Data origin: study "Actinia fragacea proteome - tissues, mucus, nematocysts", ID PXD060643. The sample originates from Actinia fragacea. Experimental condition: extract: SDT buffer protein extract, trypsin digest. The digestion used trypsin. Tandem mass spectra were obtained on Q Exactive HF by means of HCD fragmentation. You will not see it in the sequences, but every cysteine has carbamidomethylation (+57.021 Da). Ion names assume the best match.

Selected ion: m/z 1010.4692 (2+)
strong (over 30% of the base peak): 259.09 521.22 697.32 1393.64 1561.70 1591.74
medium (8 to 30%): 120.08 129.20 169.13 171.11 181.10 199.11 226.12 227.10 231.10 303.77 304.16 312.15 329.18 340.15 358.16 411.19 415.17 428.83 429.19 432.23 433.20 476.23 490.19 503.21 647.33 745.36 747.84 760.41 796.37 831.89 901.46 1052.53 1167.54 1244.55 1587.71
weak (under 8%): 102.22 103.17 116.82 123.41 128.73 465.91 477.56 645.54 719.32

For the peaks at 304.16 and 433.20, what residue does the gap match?
Peak-to-peak difference 129.04; matches glutamate (E), residue mass 129.04.

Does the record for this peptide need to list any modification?
No, none to report.

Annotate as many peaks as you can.
304.16 = y2, 433.20 = y3, 647.33 = y5, 760.41 = y6, 1052.53 = y8, 1167.54 = y9, 1393.64 = y11, 697.32 = y11²⁺, 747.84 = y12²⁺, 1591.74 = y13, 796.37 = y13²⁺, 831.89 = y14²⁺, 259.09 = b2, 358.16 = b3, 429.19 = b4, 340.15 = b3-H2O, 411.19 = b4-H2O, 231.10 = a2, 171.11 = internal-VA, 181.10 = internal-PT-H2O, 199.11 = internal-PT, 227.10 = internal-PE, 521.22 = internal-DEYI

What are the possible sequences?
EEVAPTPEDEYITIEER
Assignment confidence: high, 99%
Competing matches: none close

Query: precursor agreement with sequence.
The deviation from the calculated m/z of 1010.4733 is -4.1 ppm.

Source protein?
Nesprin-1-like (LOC116308019, A0A6P8J3K3, Actinia tenebrosa), residues 3161 to 3177.

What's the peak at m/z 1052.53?
The ion observed at m/z 1052.53 is y8. It represents the last 8 residues (EYITIEER), charge 1+.

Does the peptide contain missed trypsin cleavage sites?
No missed cleavages.